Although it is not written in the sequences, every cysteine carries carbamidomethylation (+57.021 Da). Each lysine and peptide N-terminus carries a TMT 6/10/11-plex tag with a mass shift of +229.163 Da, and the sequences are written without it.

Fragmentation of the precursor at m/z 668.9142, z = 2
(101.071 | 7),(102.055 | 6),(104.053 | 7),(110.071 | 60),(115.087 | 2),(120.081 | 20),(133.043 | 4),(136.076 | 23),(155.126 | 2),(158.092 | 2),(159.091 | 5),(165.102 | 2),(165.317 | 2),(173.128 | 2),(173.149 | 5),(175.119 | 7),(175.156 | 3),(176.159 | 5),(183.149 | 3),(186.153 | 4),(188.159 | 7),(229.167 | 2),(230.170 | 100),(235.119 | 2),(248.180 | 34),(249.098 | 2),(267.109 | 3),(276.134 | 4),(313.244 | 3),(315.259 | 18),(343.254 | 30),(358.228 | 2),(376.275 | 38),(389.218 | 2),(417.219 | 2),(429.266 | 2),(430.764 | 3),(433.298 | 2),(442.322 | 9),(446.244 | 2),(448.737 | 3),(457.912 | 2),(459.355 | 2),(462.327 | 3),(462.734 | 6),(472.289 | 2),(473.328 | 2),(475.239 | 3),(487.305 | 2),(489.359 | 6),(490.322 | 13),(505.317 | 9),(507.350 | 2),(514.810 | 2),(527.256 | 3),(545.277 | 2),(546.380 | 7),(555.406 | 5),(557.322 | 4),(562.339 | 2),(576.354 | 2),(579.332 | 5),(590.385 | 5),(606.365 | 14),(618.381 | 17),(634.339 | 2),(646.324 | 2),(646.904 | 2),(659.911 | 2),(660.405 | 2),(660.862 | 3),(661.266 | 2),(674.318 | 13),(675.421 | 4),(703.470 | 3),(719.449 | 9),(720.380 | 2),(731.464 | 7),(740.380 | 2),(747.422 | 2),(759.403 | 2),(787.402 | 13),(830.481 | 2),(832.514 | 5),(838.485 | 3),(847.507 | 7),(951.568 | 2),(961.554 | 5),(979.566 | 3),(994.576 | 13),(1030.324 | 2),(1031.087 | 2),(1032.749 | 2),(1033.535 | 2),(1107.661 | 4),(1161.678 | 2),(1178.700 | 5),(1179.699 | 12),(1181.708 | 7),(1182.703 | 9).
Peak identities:
| m/z | ion |
|---|---|
| 376.275 | y(1) |
| 505.317 | y(2) |
| 606.365 | y(3) |
| 719.449 | y(4) |
| 847.507 | y(5) |
| 994.576 | y(6) |
| 343.254 | b(1) |
| 490.322 | b(2) |
| 618.381 | b(3) |
| 731.464 | b(4) |
| 832.514 | b(5) |
| 961.554 | b(6) |
| 487.305 | y(2)-H2O |
| 830.481 | y(5)-NH3 |
| 315.259 | a(1) |
| 462.327 | a(2) |
| 590.385 | a(3) |
| 703.470 | a(4) |
| 659.911 | p-H2O 2+ |
| 660.405 | p-NH3 2+ |
| 389.218 | int. FQL |
| 101.071 | imm Q |
| 102.055 | imm E |
| 120.081 | imm F |
| 230.170 | cleaved tag |
Proposed sequence: LFQLTEK
Estimated probability: 99%
Mods: only the fixed ones
Calculated mass: 1335.8168 Da
Precursor error: -2.2 ppm
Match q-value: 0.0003
Precursor neutral mass: 1335.814 Da
Order not shown by the fragments: none

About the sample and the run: Sample source (organism): Mus musculus. Primary mouse lung fibroblasts were adapted for two weeks to different temperatures and medium osmolarities to study proteome and phosphoproteome adaptation to changes in water potential. Ten samples (five conditions in duplicate) were TMT-labelled, pooled and fractionated. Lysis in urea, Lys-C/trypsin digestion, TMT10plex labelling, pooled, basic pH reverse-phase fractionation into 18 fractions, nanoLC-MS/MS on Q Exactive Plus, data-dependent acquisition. Conditions of this sample: material: primary lung fibroblasts; tmt channels: control, hypoosmotic, hyperosmotic, low temperature, high temperature (duplicates) mixed in one run. Proteins were cut into peptides with trypsin. Fragmentation was carried out by HCD.